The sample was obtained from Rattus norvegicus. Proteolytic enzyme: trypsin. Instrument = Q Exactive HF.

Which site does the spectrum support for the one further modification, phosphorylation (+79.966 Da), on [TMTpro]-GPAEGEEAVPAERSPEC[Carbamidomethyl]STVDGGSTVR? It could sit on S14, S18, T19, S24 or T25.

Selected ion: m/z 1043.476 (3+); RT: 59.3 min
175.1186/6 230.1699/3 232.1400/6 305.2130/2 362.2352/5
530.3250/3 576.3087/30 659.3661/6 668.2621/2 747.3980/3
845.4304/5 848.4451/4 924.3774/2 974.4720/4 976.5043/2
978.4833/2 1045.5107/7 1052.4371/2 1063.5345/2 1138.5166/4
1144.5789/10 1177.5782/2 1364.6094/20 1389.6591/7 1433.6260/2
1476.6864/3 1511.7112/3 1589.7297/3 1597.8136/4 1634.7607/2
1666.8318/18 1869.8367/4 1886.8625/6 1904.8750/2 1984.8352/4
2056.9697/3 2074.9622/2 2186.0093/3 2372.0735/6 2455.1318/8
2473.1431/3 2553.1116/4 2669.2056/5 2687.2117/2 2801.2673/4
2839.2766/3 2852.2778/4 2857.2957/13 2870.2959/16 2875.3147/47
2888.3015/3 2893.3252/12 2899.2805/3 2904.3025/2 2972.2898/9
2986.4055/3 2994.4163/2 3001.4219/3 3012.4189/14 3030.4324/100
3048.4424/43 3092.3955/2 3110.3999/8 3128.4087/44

The ion evidence from y10 at 978.4833, y11 at 1138.5166 and y13 at 1364.6094 matches a modified S14 and not a modification on S18. A modification at S14 accounts for y10 at 978.4833, y11 at 1138.5166 and y13 at 1364.6094, whereas one at T19 does not. The fragment evidence, y6 at 576.3087, y13 at 1364.6094 and b21 at 2553.1116, agrees with S14 but not with S24. The site turns out to be S14: [TMTpro]-GPAEGEEAVPAERS[Phospho]PEC[Carbamidomethyl]STVDGGSTVR.

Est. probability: 0.99
Fragment annotation: y1 (175.1186); whole tag (305.2130); b1 (362.2352); b3 (530.3250); y6 (576.3087); b4 (659.3661); b6 (845.4304); b7 (974.4720); y10 (978.4833); b8 (1045.5107); y11 (1138.5166); b9 (1144.5789); y13 (1364.6094); y14-H3PO4 (1433.6260); y15-H3PO4 (1589.7297); b13 (1597.8136); b14-H3PO4 (1666.8318); y18-H3PO4 (1886.8625); y18 (1984.8352); y20-H3PO4 (2056.9697); y21-H3PO4 (2186.0093); y23-H3PO4 (2372.0735); b21-H3PO4 (2455.1318); b21 (2553.1116); y26-H3PO4 (2669.2056); p (3128.4087)